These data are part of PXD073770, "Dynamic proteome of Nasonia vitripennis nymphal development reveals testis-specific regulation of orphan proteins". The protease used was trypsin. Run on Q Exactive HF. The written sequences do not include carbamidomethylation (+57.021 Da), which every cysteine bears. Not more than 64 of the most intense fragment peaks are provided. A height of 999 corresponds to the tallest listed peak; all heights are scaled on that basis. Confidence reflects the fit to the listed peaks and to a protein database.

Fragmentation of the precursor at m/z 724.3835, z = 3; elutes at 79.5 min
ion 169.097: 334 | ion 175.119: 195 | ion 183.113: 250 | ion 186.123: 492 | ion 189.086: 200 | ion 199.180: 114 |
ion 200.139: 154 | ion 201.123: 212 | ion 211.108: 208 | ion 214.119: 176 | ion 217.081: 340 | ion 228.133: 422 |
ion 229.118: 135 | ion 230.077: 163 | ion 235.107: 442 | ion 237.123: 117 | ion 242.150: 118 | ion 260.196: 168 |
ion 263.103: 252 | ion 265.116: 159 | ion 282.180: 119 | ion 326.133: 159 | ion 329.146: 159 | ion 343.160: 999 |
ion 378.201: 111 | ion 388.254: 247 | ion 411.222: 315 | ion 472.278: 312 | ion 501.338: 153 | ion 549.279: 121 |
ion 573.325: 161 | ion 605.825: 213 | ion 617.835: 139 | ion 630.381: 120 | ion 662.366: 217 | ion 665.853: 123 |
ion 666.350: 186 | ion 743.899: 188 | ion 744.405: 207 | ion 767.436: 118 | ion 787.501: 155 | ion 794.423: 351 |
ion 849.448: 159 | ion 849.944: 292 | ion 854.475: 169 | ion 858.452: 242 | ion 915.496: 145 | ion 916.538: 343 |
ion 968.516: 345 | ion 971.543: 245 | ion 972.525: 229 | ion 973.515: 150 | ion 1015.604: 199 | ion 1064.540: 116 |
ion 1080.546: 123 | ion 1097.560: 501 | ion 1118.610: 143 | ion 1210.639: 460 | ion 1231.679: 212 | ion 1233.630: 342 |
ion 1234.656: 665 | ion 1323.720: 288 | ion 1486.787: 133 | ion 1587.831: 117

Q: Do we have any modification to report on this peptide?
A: None.

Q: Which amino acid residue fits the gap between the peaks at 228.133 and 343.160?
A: Difference 115.027, in line with aspartate (D) (residue mass 115.027).

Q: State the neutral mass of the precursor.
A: Using (m/z − 1.00728) × 3, the mass is 2170.129 Da.

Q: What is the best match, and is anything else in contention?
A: LNDLQTYLLENSHEIGALK (prob. 0.99)

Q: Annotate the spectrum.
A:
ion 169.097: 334 ? | ion 175.119: 195 ? | ion 183.113: 250 ? | ion 186.123: 492 ? | ion 189.086: 200 ? | ion 199.180: 114 ? |
ion 200.139: 154 a2 | ion 201.123: 212 DL-CO internal | ion 211.108: 208 b2-NH3 | ion 214.119: 176 ? | ion 217.081: 340 ? | ion 228.133: 422 b2 |
ion 229.118: 135 DL internal | ion 230.077: 163 ND internal | ion 235.107: 442 ? | ion 237.123: 117 TY-CO internal | ion 242.150: 118 LQ internal | ion 260.196: 168 y2 |
ion 263.103: 252 ? | ion 265.116: 159 TY internal | ion 282.180: 119 ? | ion 326.133: 159 b3-NH3 | ion 329.146: 159 ? | ion 343.160: 999 b3 |
ion 378.201: 111 TYL internal | ion 388.254: 247 y4 | ion 411.222: 315 ? | ion 472.278: 312 ? | ion 501.338: 153 y5 | ion 549.279: 121 y10++ |
ion 573.325: 161 ? | ion 605.825: 213 y11++ | ion 617.835: 139 ? | ion 630.381: 120 y6 | ion 662.366: 217 y12++ | ion 665.853: 123 ? |
ion 666.350: 186 ? | ion 743.899: 188 y13++ | ion 744.405: 207 y13++ iso1 | ion 767.436: 118 y7 | ion 787.501: 155 ? | ion 794.423: 351 y14++ |
ion 849.448: 159 y15-H2O++ | ion 849.944: 292 y15-NH3++ | ion 854.475: 169 y8 | ion 858.452: 242 y15++ | ion 915.496: 145 ? | ion 916.538: 343 ? |
ion 968.516: 345 y9 | ion 971.543: 245 ? | ion 972.525: 229 ? | ion 973.515: 150 ? | ion 1015.604: 199 ? | ion 1064.540: 116 ? |
ion 1080.546: 123 ? | ion 1097.560: 501 y10 | ion 1118.610: 143 ? | ion 1210.639: 460 y11 | ion 1231.679: 212 ? | ion 1233.630: 342 ? |
ion 1234.656: 665 ? | ion 1323.720: 288 y12 | ion 1486.787: 133 y13 | ion 1587.831: 117 y14

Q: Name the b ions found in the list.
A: b2 and b3.

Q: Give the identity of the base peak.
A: The annotation at m/z 343.160 is b3, which stands for the first 3 residues (LND), charge 1+.

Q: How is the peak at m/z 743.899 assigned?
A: What appears at m/z 743.899 is y13++, namely the last 13 residues (YLLENSHEIGALK), charge 2+.